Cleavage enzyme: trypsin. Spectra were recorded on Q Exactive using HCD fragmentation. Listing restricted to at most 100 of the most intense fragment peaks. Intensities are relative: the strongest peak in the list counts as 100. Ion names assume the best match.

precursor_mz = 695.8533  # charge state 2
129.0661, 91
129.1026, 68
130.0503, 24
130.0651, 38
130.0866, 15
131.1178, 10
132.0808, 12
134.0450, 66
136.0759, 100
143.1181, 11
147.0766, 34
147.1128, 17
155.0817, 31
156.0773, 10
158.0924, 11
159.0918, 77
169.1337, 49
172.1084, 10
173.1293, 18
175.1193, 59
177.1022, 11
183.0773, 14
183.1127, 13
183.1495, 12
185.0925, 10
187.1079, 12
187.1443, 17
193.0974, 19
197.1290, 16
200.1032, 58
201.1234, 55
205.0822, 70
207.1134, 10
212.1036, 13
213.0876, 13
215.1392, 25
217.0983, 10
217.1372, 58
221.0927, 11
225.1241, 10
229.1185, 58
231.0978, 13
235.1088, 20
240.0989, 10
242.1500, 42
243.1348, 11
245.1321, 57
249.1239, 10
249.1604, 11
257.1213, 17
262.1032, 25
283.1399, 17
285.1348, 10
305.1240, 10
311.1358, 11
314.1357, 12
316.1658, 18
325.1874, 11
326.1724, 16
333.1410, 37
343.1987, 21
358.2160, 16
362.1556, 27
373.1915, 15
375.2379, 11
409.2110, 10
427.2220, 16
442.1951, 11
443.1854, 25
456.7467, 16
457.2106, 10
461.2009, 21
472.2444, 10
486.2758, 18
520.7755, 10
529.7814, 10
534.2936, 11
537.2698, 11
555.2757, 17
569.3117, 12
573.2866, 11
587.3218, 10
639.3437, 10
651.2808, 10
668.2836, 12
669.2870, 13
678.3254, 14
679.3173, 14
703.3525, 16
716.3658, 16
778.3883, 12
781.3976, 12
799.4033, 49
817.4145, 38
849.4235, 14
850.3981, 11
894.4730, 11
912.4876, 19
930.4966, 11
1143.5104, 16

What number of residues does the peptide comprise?
The peptide is 13 residues long.

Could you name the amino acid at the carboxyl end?
The residue is aspartate (D).

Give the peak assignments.
y1 (134.0450), y2 (205.0822), y3 (262.1032), y4 (333.1410), y5 (461.2009), b2 (245.1321), b3 (358.2160), b4 (486.2758), b5 (587.3218), b6 (716.3658), b7 (817.4145), b8 (930.4966), y5-H2O (443.1854), b5-H2O (569.3117), b7-H2O (799.4033), b8-H2O (912.4876), a2 (217.1372), int(AGA) (200.1032), int(LQT-H2O) (325.1874), int(LQT) (343.1987), int(MLQ) (373.1915), int(LQTE) (472.2444)

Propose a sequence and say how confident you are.
LMLQTETIQAGAD (confidence 99%)

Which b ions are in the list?
b2, b3, b4, b5, b6, b7 and b8.

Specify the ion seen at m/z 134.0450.
The peak at m/z 134.0450 belongs to y1, i.e. the last residue (D), charge 1+.

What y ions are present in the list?
y1, y2, y3, y4 and y5.